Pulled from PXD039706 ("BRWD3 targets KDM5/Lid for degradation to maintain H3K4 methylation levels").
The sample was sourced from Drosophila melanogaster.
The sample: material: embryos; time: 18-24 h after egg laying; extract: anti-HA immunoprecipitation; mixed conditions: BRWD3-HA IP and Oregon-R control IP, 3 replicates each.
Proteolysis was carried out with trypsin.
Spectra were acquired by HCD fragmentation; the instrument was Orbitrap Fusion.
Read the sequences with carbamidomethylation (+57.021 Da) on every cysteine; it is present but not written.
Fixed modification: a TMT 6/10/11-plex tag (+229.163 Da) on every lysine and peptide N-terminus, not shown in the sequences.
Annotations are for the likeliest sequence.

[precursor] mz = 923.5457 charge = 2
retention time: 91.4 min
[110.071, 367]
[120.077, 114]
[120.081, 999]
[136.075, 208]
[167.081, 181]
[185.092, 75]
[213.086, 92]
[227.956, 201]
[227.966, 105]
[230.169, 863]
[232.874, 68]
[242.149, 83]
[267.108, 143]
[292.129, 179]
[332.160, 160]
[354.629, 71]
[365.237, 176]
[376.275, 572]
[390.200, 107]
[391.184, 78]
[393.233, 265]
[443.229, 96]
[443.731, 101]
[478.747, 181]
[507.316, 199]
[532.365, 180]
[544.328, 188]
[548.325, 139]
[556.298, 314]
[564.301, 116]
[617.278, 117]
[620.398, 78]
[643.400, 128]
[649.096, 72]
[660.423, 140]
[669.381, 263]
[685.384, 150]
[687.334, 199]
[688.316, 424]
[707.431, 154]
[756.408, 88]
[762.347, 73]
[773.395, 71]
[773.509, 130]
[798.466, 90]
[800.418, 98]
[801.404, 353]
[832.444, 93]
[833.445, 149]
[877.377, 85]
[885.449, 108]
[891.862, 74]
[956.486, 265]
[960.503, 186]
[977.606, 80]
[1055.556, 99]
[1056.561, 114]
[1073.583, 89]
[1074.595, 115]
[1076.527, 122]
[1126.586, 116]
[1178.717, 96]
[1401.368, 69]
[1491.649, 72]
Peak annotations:
* 376.28 = y1
* 532.37 = y3
* 660.42 = y4
* 773.51 = y5
* 393.23 = b1
* 556.30 = b2
* 669.38 = b3
* 832.44 = b4
* 960.50 = b5
* 1073.58 = b6
* 643.40 = y4-NH3
* 1056.56 = b6-NH3
* 365.24 = a1
* 136.08 = Y immonium
* 230.17 = intact tag
* 1074.60 = b6 isotope
Suggested sequence: YYIYQIIQGVK
Confidence: 99%
Runners-up: n/a
Modifications: only the fixed ones | Theoretical neutral mass: 1845.0806 Da | Precursor error: -2.0 ppm | Backbone bonds with an ion: 9 of 10 | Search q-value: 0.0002 | Taxon: Drosophila melanogaster | Measured neutral mass: 1845.077 Da